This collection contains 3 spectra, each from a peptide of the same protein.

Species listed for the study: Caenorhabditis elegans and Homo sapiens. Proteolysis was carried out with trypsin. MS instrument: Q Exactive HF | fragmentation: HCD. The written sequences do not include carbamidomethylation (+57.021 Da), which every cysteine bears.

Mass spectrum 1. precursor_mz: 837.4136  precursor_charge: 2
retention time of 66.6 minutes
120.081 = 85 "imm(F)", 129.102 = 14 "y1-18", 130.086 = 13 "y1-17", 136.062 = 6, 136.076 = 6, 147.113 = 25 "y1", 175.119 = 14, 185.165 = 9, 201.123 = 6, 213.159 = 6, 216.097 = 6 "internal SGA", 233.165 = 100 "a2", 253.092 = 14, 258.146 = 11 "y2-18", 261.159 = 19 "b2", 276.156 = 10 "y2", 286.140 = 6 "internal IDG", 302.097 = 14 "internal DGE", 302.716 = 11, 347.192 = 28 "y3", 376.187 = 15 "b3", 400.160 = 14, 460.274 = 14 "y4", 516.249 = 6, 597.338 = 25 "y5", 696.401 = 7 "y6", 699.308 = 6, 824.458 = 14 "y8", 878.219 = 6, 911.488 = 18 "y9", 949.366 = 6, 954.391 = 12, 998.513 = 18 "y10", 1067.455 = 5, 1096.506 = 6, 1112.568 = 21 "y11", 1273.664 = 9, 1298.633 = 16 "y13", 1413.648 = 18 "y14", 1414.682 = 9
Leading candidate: FIDGENSSGAVHIAEK (99%)

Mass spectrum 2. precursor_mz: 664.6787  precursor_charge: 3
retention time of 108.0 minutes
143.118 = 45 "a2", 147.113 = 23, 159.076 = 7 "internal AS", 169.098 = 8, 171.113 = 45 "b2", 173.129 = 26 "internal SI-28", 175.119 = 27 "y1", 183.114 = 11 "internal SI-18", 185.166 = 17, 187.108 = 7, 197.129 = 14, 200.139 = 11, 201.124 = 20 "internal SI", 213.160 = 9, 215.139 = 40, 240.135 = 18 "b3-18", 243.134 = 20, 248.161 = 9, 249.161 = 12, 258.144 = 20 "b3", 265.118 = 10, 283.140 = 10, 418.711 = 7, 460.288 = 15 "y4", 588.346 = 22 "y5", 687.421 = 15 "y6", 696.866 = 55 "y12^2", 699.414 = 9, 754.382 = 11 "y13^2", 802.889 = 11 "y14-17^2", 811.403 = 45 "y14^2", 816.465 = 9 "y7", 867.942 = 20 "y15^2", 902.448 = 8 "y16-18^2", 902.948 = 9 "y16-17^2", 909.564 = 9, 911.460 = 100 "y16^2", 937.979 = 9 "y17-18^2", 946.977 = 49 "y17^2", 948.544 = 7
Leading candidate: VASINDSRDFAEVQTALR (99%)

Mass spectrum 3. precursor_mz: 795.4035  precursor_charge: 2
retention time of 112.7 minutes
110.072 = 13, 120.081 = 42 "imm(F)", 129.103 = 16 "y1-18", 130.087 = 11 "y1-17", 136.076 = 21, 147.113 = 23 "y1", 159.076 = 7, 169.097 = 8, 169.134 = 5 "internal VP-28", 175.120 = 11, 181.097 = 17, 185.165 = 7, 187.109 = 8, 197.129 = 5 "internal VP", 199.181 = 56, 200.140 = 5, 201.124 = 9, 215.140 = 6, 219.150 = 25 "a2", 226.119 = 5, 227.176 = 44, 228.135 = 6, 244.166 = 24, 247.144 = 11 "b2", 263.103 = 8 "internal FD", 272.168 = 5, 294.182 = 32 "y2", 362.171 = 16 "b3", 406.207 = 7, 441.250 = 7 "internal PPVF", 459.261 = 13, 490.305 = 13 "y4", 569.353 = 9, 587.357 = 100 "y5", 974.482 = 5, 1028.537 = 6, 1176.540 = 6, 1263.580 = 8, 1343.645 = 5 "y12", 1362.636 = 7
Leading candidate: VFDAENNNVPPVFK (99%)

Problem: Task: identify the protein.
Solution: Myosin IA (hum-5, G5ECZ0, Caenorhabditis elegans).

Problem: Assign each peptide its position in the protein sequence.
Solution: VASINDSRDFAEVQTALR (241-258), FIDGENSSGAVHIAEK (286-301), VFDAENNNVPPVFK (986-999).

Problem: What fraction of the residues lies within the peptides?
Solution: They cover 5% of the protein, 48 of its 1017 residues.